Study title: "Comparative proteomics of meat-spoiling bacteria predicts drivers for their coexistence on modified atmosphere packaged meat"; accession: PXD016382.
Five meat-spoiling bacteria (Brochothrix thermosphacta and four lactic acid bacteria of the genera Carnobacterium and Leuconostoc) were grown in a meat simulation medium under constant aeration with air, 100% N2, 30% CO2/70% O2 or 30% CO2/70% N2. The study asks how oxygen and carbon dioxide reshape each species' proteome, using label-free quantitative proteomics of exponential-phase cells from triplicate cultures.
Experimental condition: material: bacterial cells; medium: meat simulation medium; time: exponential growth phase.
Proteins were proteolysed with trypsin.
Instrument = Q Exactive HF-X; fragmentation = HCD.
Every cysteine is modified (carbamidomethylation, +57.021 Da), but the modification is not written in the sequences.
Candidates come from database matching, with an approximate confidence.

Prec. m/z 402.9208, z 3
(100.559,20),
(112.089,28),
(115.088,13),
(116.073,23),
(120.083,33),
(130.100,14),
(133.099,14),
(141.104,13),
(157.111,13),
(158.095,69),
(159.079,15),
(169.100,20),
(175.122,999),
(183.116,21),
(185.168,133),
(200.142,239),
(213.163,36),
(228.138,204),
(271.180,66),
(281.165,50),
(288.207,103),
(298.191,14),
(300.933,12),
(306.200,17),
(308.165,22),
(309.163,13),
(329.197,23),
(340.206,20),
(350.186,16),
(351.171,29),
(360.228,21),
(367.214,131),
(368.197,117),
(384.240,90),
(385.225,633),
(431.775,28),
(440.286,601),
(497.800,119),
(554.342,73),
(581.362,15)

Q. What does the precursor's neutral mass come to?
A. 1205.741 Da = 3 × (m/z − 1.00728).

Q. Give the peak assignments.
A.
112.09 immonium R-NH3
141.10 int. PA-CO
157.11 y1-H2O
158.10 y1-NH3
169.10 int. PA
175.12 y1
185.17 a2
213.16 b2
329.20 y3
431.78 y8-NH3++
440.29 y8++
497.80 y9++
554.34 y10++
581.36 y5-NH3

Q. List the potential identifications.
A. VLDPALLRPGR
Estimated probability: 0.98

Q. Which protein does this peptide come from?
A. ATP-dependent zinc metalloprotease FtsH (ftsH, A0A4R9CGJ7, Carnobacterium divergens), residues 339 to 349 (shared; other genes: 2).